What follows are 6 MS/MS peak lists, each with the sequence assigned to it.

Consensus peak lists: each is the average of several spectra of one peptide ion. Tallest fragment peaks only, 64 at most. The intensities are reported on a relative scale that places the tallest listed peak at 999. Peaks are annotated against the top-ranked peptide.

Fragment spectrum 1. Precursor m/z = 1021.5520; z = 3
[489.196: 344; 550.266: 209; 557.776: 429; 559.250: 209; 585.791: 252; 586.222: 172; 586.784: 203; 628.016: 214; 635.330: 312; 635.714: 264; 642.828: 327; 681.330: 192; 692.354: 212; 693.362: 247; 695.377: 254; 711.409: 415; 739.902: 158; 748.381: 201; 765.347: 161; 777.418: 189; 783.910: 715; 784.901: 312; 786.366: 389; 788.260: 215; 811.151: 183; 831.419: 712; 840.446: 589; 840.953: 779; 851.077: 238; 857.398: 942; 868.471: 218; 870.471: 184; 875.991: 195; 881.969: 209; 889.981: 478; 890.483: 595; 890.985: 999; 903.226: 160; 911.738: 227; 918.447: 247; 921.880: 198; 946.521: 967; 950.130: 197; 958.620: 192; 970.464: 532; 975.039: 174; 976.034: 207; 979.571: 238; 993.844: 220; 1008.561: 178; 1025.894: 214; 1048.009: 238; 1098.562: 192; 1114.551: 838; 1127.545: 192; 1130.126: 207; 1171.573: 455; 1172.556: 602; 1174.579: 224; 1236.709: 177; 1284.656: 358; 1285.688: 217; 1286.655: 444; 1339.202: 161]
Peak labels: 831.419: y8 | 918.447: y9 +S | 1114.551: y11 +PV | 557.776: y11^2 | 1171.573: y12 +G | 1284.656: y13 +I | 642.828: y13^2 | 692.354: y14^2 +V | 777.418: y16^2 +GL | 559.250: b6 | 786.366: b9 +GGL | 857.398: b10 +A | 970.464: b11 +I | 1098.562: b13 +GA | 739.902: y15-H2O^2 | 1130.126: y25-H2O^2
Proposed peptides: {"GSNQTAGGLAIGAAVGALGLVIGPVSGGSMNPIR": "90%"}
Chemical formula: C131H224N40O42S
Bond coverage: 12 of 33

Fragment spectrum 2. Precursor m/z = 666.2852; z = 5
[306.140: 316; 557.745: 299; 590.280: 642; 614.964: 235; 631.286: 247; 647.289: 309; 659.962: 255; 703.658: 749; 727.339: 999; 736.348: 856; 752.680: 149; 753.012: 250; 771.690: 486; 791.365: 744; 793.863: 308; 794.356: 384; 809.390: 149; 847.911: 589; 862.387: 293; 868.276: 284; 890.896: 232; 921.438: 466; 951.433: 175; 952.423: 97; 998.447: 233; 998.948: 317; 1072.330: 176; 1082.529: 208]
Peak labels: 590.280: y5 | 727.339: y6 +H | 951.433: y8 +SH | 557.745: y9^2 +Y | 631.286: y10^2 +F | 736.348: y12^2 +PL | 793.863: y13^2 +D | 862.387: y14^2 +H | 890.896: y15^2 +G | 998.447: y18^2 +GSA | 703.658: y19^3 +L | 752.680: y20^3 +F | 771.690: y21^3 +G | 868.276: b8 | 1072.330: b10 +M(ox)G | 753.012: y20^3 M+1 | 794.356: y13^2 M+1 | 952.423: y8 M+1 | 998.948: y18^2 M+1
Proposed peptides: {"GGYSC(cam)NNDM(ox)GFLGSAGHDPLFYSHHSNVDR": "90%"}
Chemical formula: C141H199N43O48S2
Bond coverage: 14 of 29

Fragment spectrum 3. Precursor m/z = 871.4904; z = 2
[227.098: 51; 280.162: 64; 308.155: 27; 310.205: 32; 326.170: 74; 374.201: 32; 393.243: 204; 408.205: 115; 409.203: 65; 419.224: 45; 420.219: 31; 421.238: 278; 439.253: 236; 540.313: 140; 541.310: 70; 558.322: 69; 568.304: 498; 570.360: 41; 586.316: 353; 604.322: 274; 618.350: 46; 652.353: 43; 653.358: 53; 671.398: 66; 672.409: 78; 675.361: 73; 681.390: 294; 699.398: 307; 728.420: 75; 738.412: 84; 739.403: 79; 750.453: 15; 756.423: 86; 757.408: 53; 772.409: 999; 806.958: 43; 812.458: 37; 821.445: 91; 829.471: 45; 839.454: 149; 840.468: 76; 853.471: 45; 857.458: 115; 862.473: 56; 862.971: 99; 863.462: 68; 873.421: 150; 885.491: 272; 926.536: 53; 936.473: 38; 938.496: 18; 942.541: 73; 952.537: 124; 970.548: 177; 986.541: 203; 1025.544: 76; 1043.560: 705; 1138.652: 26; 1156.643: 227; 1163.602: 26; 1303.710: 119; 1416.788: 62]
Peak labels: 408.205: y4 | 604.322: y6 +PV | 675.361: y7 +A | 772.409: y8 +P | 885.491: y9 +L | 986.541: y10 +T | 1043.560: y11 +G | 1156.643: y12 +L | 1303.710: y13 +F | 652.353: y13^2 | 1416.788: y14 +L | 806.958: y16^2 +PV | 227.098: b2 +EP | 326.170: b3 +V | 439.253: b4 +L | 586.316: b5 +F | 699.398: b6 +L | 756.423: b7 +G | 857.458: b8 +T | 970.548: b9 +L | 1025.544: y11-H2O | 308.155: b3-H2O | 421.238: b4-H2O | 568.304: b5-H2O | 681.390: b6-H2O | 738.412: b7-H2O | 839.454: b8-H2O | 952.537: b9-H2O | 558.322: a5 | 671.398: a6 | 728.420: a7 | 829.471: a8 | 942.541: a9 | 862.473: parent-H2O^2 | 862.971: parent-NH3^2 | 310.205: PVL internal | 419.224: FLGT internal | 570.360: PVLFL internal | 409.203: y4 M+1 | 739.403: b7-H2O M+1 | 840.468: b8-H2O M+1 | 863.462: parent-NH3^2 M+1
Proposed peptides: {"EPVLFLGTLPAPVSSSK": "99%"}
Chemical formula: C81H132N18O24
Bond coverage: 12 of 16

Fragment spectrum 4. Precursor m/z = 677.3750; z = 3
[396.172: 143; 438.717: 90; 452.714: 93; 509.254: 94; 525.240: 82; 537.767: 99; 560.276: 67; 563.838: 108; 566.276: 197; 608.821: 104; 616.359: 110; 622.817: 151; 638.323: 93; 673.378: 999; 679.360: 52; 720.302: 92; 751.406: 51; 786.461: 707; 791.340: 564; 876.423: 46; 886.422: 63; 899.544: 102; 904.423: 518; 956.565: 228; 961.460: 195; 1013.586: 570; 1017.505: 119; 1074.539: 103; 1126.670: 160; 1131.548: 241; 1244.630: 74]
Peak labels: 616.359: y5 | 673.378: y6 +G | 786.461: y7 +L | 899.544: y8 +I | 956.565: y9 +G | 1013.586: y10 +G | 1126.670: y11 +L | 563.838: y11^2 | 560.276: b5 | 720.302: b6 +C(cam) | 791.340: b7 +A | 396.172: b7^2 | 904.423: b8 +I | 452.714: b8^2 | 1017.505: b9 +L | 509.254: b9^2 | 537.767: b10^2 +G | 1131.548: b11 +G | 566.276: b11^2 | 1244.630: b12 +I | 622.817: b12^2 | 679.360: b13^2 +L | 876.423: a8 | 525.240: PPVC(cam)A internal | 638.323: PPVC(cam)AI internal
Proposed peptides: {"EHPPVC(cam)AILGGILGQEVIK": "98%"}
Chemical formula: C91H152N24O26S
Bond coverage: 10 of 18

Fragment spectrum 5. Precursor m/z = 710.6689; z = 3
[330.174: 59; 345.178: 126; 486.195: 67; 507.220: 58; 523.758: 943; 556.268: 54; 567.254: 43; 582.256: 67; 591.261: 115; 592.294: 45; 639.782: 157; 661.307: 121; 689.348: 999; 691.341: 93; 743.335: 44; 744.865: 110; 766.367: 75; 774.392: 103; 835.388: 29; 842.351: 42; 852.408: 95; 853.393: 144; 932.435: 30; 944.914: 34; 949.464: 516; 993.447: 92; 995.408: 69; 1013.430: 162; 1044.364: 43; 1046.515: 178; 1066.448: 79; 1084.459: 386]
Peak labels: 592.294: y6 | 689.348: y7 +P | 345.178: y7^2 | 852.408: y8 +Y | 949.464: y9 +P | 1046.515: y10 +P | 523.758: y10^2 | 766.367: b7 | 853.393: b8 +S | 1013.430: b9 +C(cam) | 507.220: b9^2 | 1084.459: b10 +A | 591.261: b11^2 +P | 639.782: b12^2 +P | 932.435: y9-NH3 | 835.388: b8-H2O | 995.408: b9-H2O | 1066.448: b10-H2O | 582.256: b11-H2O^2 | 556.268: PPYPT internal
Proposed peptides: {"ELADHLSSC(cam)APPYPTSSAAR": "90%"}
Chemical formula: C90H140N26O32S
Bond coverage: 8 of 19

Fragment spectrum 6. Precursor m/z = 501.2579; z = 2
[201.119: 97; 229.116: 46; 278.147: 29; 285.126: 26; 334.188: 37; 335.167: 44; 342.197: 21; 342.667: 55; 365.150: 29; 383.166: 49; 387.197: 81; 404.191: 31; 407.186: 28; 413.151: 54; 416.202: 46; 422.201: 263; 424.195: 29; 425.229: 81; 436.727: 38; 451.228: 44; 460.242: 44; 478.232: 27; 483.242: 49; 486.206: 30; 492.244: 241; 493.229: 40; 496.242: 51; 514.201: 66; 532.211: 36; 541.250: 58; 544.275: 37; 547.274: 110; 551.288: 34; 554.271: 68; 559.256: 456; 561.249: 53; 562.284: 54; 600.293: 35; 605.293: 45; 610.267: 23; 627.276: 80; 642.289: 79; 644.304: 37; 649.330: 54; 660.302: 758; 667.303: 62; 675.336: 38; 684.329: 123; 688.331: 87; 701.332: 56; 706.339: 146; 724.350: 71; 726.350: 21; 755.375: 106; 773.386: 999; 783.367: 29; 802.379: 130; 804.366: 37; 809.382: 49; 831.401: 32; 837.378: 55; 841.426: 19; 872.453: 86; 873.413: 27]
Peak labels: 278.147: y2 +MK | 335.167: y3 +G | 422.201: y4 +S | 559.256: y5 +H | 660.302: y6 +T | 773.386: y7 +L | 387.197: y7^2 | 872.453: y8 +V | 436.727: y8^2 | 229.116: b2 +EV | 342.197: b3 +L | 724.350: b7 | 404.191: y4-H2O | 541.250: y5-H2O | 642.289: y6-H2O | 755.375: y7-H2O | 425.229: b4-H2O | 562.284: b5-H2O | 706.339: b7-H2O | 837.378: b8-H2O | 201.119: a2 | 492.244: parent-H2O^2 | 383.166: THSG internal | 413.151: HSGM internal
Proposed peptides: {"EVLTHSGMK": "99%"}
Chemical formula: C42H72N12O14S
Bond coverage: 7 of 8

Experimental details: The sample under study is from Zea mays. Note that fragmentation was by CID.